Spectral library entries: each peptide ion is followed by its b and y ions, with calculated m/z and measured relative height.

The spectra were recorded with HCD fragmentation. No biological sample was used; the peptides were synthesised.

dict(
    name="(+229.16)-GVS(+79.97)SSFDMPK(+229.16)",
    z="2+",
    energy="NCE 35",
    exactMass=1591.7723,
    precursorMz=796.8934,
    productMz=[287.192,376.276,386.260,473.328,604.369,719.396,866.464,953.496,989.418,1040.528],
    I=[140,480,120,999,330,50,40,30,30,60],
    assignment=["b1","y1","b2","y2","y3","y4","y5","y6","b7","y7"]
)

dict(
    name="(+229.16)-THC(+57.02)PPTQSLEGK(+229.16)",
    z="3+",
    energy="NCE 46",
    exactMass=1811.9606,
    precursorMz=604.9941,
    productMz=[234.642,314.657,331.218,363.184,376.276,433.297,468.277,562.340,593.337,628.307,675.424,725.360,762.456,890.514,991.562,1088.615],
    I=[140,569,539,80,450,879,999,699,20,809,180,30,280,40,40,40],
    assignment=["b2++","b3++","b1","b4++","y1","y2","b2","y3","y9++","b3","y4","b4","y5","y6","y7","y8"]
)

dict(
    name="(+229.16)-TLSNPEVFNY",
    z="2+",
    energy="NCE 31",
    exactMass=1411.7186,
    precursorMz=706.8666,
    productMz=[182.081,296.124,331.218,443.193,444.302,531.334,542.261,645.377,742.430,871.472,970.541,1117.609,1231.652],
    I=[40,110,30,40,70,100,10,999,30,989,569,140,20],
    assignment=["y1","y2","b1","y3","b2","b3","y4","b4","b5","b6","b7","b8","b9"]
)

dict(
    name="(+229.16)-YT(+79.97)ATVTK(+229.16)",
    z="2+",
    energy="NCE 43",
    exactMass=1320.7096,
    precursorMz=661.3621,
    productMz=[376.276,393.234,477.323,574.248,576.392,677.440,748.477],
    I=[939,839,999,20,430,350,440],
    assignment=["y1","b1","y2","b2","y3","y4","y5"]
)

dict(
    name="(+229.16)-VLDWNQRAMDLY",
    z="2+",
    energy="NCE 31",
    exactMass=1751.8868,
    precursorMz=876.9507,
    productMz=[295.165,329.239,442.323,557.350,571.319,606.838,672.358,729.872,743.429,768.371,857.472,896.429,985.530,1010.472,1196.552,1311.579,1424.663],
    I=[10,170,80,400,70,30,50,999,60,20,80,20,40,40,370,100,190],
    assignment=["y2","b1","b2","b3","b7++","b8++","b9++","b10++","b4","y6","b5","y7","b6","y8","y9","y10","y11"]
)

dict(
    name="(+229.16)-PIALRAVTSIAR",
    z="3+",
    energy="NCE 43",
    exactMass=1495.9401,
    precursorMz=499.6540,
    productMz=[175.119,246.156,327.223,359.240,390.768,426.287,437.267,440.307,446.272,475.821,493.809,511.344,526.345,529.327,547.320,569.861,585.870,624.428,626.403,646.388,661.922,717.425,1138.715],
    I=[999,100,40,60,190,50,30,380,200,50,30,609,90,90,430,440,60,130,120,190,150,330,40],
    assignment=["y1","y2","b1","y3","b5++","b6++","y8++","b2","y4","b7++","y9++","b3","b8++","y10++","y5","b9++","y11++","b4","b10++","y6","b11++","y7","b9"]
)

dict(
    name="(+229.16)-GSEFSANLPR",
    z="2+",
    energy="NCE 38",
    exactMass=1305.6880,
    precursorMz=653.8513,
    productMz=[175.119,272.172,287.192,374.224,385.256,499.299,503.266,570.336,650.335,657.368,737.367,804.436,808.404,922.447,933.479,1020.511,1035.531],
    I=[290,509,180,100,140,60,410,90,340,120,390,260,450,999,60,110,220],
    assignment=["y1","y2","b1","b2","y3","y4","b3","y5","b4","y6","b5","y7","b6","b7","y8","y9","b8"]
)

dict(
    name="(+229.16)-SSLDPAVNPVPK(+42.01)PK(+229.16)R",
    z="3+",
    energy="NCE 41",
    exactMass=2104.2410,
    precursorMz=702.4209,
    productMz=[175.119,315.218,317.202,404.234,448.798,517.318,546.858,603.880,629.430,632.345,653.414,729.398,737.459,800.435,896.588,899.504,995.656,1013.547,1092.709,1206.752,1305.820,1473.910],
    I=[80,20,70,130,130,110,60,30,80,999,10,50,70,350,370,70,30,90,130,50,20,10],
    assignment=["y1","y3++","b1","b2","y5++","b3","y7++","y8++","y3","b4","y9++","b5","y11++","b6","y5","b7","y6","b8","y7","y8","y9","y11"]
)

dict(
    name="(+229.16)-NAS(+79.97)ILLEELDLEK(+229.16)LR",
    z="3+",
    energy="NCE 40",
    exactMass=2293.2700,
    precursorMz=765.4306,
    productMz=[175.119,288.203,323.234,344.213,415.250,444.297,501.811,558.353,622.874,645.461,695.333,743.938,774.503,800.480,808.417,857.022,887.588,1002.615,1115.699,1244.741,1373.784,1486.868],
    I=[380,50,220,300,170,999,50,310,200,60,40,100,70,130,130,60,190,170,80,90,120,80],
    assignment=["y1","y2","y3++","b1","b2","y5++","y6++","y7++","y8++","y3","b4","y10++","y4","y11++","b5","y12++","y5","y6","y7","y8","y9","y10"]
)